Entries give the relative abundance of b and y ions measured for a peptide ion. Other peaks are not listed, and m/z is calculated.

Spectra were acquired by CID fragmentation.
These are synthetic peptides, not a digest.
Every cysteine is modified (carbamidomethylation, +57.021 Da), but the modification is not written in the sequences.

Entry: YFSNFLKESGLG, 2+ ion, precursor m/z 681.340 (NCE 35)
(246.145,2) = y3
(311.139,13) = b2
(333.177,2) = y4
(352.203,2) = y7^2+
(398.171,6) = b3
(462.219,5) = y5
(512.214,12) = b4
(515.256,14) = b8^2+
(526.275,8) = y10^2+
(558.772,10) = b9^2+
(587.282,13) = b10^2+
(590.314,44) = y6
(599.809,20) = y11^2+
(643.824,44) = b11^2+
(659.282,100) = b5
(703.398,25) = y7
(772.366,10) = b6
(850.467,22) = y8
(900.461,6) = b7
(964.510,13) = y9
(1029.504,5) = b8
(1051.542,40) = y10
(1116.536,11) = b9
(1173.557,12) = b10
(1198.610,2) = y11

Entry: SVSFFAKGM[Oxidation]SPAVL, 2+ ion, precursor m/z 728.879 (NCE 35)
(231.170,7) = y2
(274.140,5) = b3
(302.207,1) = y3
(384.208,1) = b7^2+
(399.260,48) = y4
(412.719,1) = b8^2+
(421.208,5) = b4
(445.244,1) = y9^2+
(486.236,37) = b9^2+
(486.292,37) = y5
(518.778,4) = y10^2+
(529.752,2) = b10^2+
(568.277,16) = b5
(578.279,5) = b11^2+
(592.313,10) = y11^2+
(613.797,100) = b12^2+
(633.328,5) = y6
(635.829,30) = y12^2+
(639.314,25) = b6
(685.363,3) = y13^2+
(690.349,37) = y7
(767.409,43) = b7
(818.444,31) = y8
(824.430,5) = b8
(889.481,41) = y9
(971.466,69) = b9
(1036.550,29) = y10
(1058.498,80) = b10
(1155.550,1) = b11
(1183.618,6) = y11
(1226.587,34) = b12
(1270.650,9) = y12
(1325.656,2) = b13

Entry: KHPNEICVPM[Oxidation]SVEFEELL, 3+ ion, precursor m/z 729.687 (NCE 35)
(239.132,1) = b4^2+
(245.186,2) = y2
(266.161,1) = b2
(303.653,1) = b5^2+
(360.195,1) = b6^2+
(363.214,1) = b3
(374.229,1) = y3
(440.211,5) = b7^2+
(477.257,1) = b4
(489.745,34) = b8^2+
(503.271,1) = y4
(538.271,1) = b9^2+
(606.299,3) = b5
(611.789,4) = b10^2+
(650.340,9) = y5
(655.305,5) = b11^2+
(719.383,3) = b6
(769.361,4) = b13^2+
(779.382,2) = y6
(842.895,6) = b14^2+
(878.451,1) = y7
(879.414,2) = b7
(907.416,10) = b15^2+
(965.483,3) = y8
(971.937,100) = b16^2+
(978.483,3) = b8
(1028.479,59) = b17^2+
(1075.535,1) = b9
(1112.518,1) = y9
(1209.571,14) = y10
(1308.639,1) = y11
(1309.603,1) = b11
(1408.671,1) = b12
(1468.670,1) = y12
(1581.754,1) = y13

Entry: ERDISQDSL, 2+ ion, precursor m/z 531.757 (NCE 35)
(219.134,17) = y2
(286.151,4) = b2
(334.161,10) = y3
(365.180,1) = b6^2+
(401.178,4) = b3
(422.693,7) = b7^2+
(462.219,14) = y4
(466.209,90) = b8^2+
(514.262,100) = b4
(549.251,22) = y5
(601.294,17) = b5
(662.336,1) = y6
(729.353,27) = b6
(777.362,4) = y7
(844.380,27) = b7
(931.412,20) = b8
(933.464,1) = y8

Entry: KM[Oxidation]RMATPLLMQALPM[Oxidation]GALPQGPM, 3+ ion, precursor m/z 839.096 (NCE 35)
(247.111,2) = y2
(276.138,1) = b2
(282.143,1) = b4^2+
(304.133,2) = y3
(368.186,1) = b6^2+
(416.712,1) = b7^2+
(432.191,1) = y4
(432.239,1) = b3
(473.254,16) = b8^2+
(529.244,26) = y5
(563.279,1) = b4
(595.316,4) = b10^2+
(634.316,1) = b5
(642.328,4) = y6
(659.346,5) = b11^2+
(694.864,5) = b12^2+
(713.365,1) = y7
(735.364,3) = b6
(751.406,31) = b13^2+
(770.387,2) = y8
(799.933,3) = b14^2+
(873.450,2) = b15^2+
(901.961,1) = b16^2+
(917.422,1) = y9
(937.480,9) = b17^2+
(945.501,1) = b8
(994.022,100) = b18^2+
(1014.475,12) = y10
(1042.548,2) = b19^2+
(1058.585,1) = b9
(1106.577,28) = b20^2+
(1120.575,1) = y21^2+
(1127.559,19) = y11
(1135.088,31) = b21^2+
(1183.614,1) = b22^2+
(1189.625,1) = b10
(1198.596,2) = y12
(1317.684,1) = b11
(1326.654,1) = y13
(1457.695,1) = y14
(1570.779,1) = y15

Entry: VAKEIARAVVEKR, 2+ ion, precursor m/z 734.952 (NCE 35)
(299.208,1) = b3
(303.214,44) = y2
(351.219,1) = y6^2+
(420.259,1) = b8^2+
(428.250,5) = b4
(429.269,1) = y7^2+
(432.257,2) = y3
(464.788,1) = y8^2+
(469.793,1) = b9^2+
(519.327,1) = b10^2+
(521.330,13) = y9^2+
(531.325,2) = y4
(541.334,2) = b5
(583.848,1) = b11^2+
(585.851,2) = y10^2+
(612.372,4) = b6
(630.393,3) = y5
(647.896,2) = b12^2+
(649.899,2) = y11^2+
(685.417,3) = y12^2+
(701.430,10) = y6
(768.473,5) = b7
(839.510,2) = b8
(857.532,1) = y7
(928.569,1) = y8
(938.578,6) = b9
(1037.647,9) = b10
(1041.653,1) = y9
(1166.689,100) = b11
(1170.695,1) = y10
(1294.784,53) = b12

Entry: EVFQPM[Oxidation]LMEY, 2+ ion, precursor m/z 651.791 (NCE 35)
(182.081,1) = y1
(229.118,3) = b2
(311.124,31) = y2
(376.187,6) = b3
(442.164,36) = y3
(504.245,56) = b4
(555.248,12) = y4
(601.298,2) = b5
(702.284,1) = y5
(748.333,10) = b6
(799.336,100) = y6
(861.417,21) = b7
(927.395,5) = y7
(992.458,54) = b8
(1074.464,1) = y8
(1121.501,90) = b9
(1173.532,1) = y9